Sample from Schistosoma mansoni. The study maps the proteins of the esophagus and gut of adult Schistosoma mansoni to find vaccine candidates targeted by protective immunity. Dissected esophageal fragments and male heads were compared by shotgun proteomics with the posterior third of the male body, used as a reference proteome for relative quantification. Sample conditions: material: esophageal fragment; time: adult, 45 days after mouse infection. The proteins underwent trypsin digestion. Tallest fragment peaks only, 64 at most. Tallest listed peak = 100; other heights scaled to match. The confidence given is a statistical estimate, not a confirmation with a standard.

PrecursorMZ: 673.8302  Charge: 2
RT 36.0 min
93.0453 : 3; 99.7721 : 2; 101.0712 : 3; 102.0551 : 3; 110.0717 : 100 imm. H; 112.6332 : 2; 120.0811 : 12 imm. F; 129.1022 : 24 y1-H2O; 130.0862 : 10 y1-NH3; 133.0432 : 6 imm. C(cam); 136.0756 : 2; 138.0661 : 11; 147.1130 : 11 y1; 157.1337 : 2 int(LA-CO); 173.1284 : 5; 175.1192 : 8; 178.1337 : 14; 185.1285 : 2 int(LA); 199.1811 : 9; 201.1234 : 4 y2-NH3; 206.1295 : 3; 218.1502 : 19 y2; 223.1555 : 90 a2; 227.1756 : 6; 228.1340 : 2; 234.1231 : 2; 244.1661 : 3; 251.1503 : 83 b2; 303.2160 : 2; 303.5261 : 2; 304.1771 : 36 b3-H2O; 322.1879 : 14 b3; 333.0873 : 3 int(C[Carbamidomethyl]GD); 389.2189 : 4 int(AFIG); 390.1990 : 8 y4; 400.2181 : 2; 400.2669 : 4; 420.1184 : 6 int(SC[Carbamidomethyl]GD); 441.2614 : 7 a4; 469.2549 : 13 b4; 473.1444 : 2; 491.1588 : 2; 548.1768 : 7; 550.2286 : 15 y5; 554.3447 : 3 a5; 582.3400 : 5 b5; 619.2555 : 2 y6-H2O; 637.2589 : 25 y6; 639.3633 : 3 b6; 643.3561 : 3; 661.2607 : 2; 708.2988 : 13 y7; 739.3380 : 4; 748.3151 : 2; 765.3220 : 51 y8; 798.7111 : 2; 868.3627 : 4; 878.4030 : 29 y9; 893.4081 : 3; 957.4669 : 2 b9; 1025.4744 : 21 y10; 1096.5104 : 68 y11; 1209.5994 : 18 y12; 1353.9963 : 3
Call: HLAFIGASC[Carbamidomethyl]GDAK (99%)
Modifications: carbamidomethylation on C9; Calculated mass: 1345.6449 Da; Error: +0.7 ppm; Explained intensity: 85%; Bonds covered: 11 of 12; Neutral mass: 1345.646 Da; Order taken from the database: G10-D11